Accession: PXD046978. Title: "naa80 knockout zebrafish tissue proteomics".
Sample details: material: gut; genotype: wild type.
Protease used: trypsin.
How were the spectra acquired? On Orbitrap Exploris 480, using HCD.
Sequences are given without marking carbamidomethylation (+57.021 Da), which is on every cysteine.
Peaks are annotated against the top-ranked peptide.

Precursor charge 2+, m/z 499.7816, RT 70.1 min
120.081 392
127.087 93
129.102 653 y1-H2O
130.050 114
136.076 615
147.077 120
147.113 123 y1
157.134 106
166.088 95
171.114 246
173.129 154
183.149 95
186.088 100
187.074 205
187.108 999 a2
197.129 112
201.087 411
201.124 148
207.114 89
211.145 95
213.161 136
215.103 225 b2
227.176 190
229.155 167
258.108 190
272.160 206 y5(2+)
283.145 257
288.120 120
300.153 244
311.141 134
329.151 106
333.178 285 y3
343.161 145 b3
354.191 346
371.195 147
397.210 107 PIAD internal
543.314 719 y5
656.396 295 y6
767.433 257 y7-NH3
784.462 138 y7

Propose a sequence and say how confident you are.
{"DVQLPIADK": "99%"}

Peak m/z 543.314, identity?
That peak, m/z 543.314, is y5: the last 5 residues (PIADK), charge 1+.

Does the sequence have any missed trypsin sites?
Zero.